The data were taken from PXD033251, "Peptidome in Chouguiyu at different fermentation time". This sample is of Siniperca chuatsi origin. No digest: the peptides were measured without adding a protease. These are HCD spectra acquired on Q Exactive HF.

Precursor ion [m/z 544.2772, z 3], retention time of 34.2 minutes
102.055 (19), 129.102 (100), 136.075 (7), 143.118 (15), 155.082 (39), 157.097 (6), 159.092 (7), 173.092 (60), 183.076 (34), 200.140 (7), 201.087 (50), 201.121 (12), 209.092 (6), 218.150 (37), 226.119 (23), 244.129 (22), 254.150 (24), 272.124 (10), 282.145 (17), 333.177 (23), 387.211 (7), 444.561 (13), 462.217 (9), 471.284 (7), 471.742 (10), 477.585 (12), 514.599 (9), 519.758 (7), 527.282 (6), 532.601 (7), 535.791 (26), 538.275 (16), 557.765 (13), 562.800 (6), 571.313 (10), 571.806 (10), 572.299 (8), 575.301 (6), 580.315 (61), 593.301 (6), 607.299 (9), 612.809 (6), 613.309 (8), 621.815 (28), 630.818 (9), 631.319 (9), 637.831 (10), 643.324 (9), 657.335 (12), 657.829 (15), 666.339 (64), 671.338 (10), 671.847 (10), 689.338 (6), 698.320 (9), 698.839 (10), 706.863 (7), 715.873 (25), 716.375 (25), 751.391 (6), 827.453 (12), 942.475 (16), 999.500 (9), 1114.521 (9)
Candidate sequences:
1) EAVGDWRKNIEDKA | 0.99
Formula: C70H111N21O24; Monoisotopic mass: 1629.8111 Da; Error: -0.8 ppm; Share of listed intensity explained: 69%; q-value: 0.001; Protein: Troponin I (B9VJM2); Position in protein: 149-162; Stretches of unproven order: W6-K8, K13-A14
Identified fragments:
102.055 19 a1
129.102 100 internal VG-CO
136.075 7 none
143.118 15 none
155.082 39 none
157.097 6 internal VG
159.092 7 imm(W)
173.092 60 a2
183.076 34 b2-H2O
200.140 7 y2-H2O
201.087 50 b2
201.121 12 y2-NH3
209.092 6 none
218.150 37 y2
226.119 23 none
244.129 22 internal DK
254.150 24 none
272.124 10 internal VGD
282.145 17 b3-H2O
333.177 23 y3
387.211 7 none
444.561 13 y11 3+
462.217 9 y4
471.284 7 internal WRK
471.742 10 b8 2+
477.585 12 y12 3+
514.599 9 none
519.758 7 b9-H2O 2+
527.282 6 none
532.601 7 none
535.791 26 none
538.275 16 precursor-H2O 3+
557.765 13 none
562.800 6 none
571.313 10 y9-H2O 2+
571.806 10 y9-NH3 2+
572.299 8 none
575.301 6 y5
580.315 61 y9 2+
593.301 6 none
607.299 9 none
612.809 6 none
613.309 8 none
621.815 28 none
630.818 9 none
631.319 9 none
637.831 10 y10 2+
643.324 9 none
657.335 12 y11-H2O 2+
657.829 15 y11-NH3 2+
666.339 64 y11 2+
671.338 10 y6-H2O
671.847 10 none
689.338 6 y6
698.320 9 none
698.839 10 none
706.863 7 y12-H2O 2+
715.873 25 y12 2+
716.375 25 y12 2+ isotope
751.391 6 y13 2+
827.453 12 none
942.475 16 b8
999.500 9 none
1114.521 9 none